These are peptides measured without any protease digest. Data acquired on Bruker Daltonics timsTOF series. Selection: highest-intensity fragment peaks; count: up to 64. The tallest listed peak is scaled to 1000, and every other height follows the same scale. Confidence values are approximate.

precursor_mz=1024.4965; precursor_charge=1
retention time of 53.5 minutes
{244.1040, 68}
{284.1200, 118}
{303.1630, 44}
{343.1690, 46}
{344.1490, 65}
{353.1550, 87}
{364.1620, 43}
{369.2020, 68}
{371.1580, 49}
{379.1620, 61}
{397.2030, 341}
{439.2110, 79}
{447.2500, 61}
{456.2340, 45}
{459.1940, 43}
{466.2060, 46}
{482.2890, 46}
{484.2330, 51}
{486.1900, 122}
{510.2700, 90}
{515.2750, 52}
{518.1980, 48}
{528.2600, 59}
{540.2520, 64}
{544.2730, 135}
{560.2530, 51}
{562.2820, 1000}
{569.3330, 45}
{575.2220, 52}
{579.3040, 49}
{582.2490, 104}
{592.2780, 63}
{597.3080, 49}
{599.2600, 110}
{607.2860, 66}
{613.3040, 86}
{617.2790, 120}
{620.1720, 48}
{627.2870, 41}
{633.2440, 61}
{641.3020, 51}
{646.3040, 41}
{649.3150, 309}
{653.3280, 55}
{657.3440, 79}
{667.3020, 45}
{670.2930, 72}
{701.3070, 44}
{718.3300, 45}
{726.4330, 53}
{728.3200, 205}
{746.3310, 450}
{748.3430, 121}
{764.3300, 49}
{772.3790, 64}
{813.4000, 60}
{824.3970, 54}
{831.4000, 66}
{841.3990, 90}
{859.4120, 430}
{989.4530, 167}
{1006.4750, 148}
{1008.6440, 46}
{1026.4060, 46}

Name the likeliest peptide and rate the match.
LFDSPGELF (99%)

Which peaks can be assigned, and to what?
y5 (562.2820), b7 (746.3310), b8 (859.4120), internal PGEL (397.2030), y6 (649.3150), b7-18 (728.3200), parent-18 (1006.4750), y5-18 (544.2730), b6 (617.2790), internal PGE (284.1200), b8-18 (841.3990), y7 (764.3300), internal SPGE (371.1580), a7 (718.3300)

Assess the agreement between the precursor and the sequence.
Theoretical m/z 1024.4986; mass error -2.0 ppm.